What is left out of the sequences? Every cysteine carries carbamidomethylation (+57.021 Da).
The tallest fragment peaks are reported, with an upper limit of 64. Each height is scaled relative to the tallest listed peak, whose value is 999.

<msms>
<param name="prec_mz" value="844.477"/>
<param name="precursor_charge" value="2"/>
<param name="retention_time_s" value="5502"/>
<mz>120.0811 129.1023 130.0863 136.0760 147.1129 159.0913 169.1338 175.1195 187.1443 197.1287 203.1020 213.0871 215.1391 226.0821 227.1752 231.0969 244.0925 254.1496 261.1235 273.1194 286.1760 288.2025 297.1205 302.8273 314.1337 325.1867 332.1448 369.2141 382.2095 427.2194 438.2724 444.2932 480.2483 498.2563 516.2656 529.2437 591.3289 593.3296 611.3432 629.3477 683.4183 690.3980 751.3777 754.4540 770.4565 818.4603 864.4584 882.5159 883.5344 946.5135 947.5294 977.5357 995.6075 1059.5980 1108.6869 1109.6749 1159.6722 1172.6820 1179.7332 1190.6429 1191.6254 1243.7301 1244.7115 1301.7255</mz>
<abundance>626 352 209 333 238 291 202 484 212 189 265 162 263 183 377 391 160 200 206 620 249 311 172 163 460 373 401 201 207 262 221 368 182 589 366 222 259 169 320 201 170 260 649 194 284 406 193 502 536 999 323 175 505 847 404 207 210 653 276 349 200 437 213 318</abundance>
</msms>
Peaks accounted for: 175.1195 = y1 +R, 288.2025 = y2 +L, 444.2932 = y4 +GV, 591.3289 = y5 +M[Oxidation], 690.3980 = y6 +V, 818.4603 = y7 +Q, 946.5135 = y8 +Q, 1059.5980 = y9 +L, 1172.6820 = y10 +L, 1243.7301 = y11 +A, 231.0969 = b2 +TE, 332.1448 = b3 +T, 516.2656 = b5 +LA, 629.3477 = b6 +L, 754.4540 = y7-CH4SO, 882.5159 = y8-CH4SO, 1108.6869 = y10-CH4SO, 213.0871 = b2-H2O, 314.1337 = b3-H2O, 427.2194 = b4-H2O, 498.2563 = b5-H2O, 611.3432 = b6-H2O, 203.1020 = a2, 187.1443 = TL-CO internal, 197.1287 = TL-H2O internal, 215.1391 = TL internal, 227.1752 = LL internal, 286.1760 = TLA internal
Call: TETLALLQQVM[Oxidation]GVLR [0.99]
Matched intensity: 52% | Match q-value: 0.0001 | Observed mass: 1686.939 Da

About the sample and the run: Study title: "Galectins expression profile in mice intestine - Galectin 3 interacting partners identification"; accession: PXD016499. The sample material stems from Mus musculus. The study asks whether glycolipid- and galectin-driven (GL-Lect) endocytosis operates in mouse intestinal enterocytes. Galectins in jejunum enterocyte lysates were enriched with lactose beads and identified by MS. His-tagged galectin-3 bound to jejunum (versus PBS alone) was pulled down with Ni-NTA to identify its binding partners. Sample conditions: strain: C57BL/6; material: jejunum enterocytes. The protease used was trypsin. Peptide fragmentation: HCD.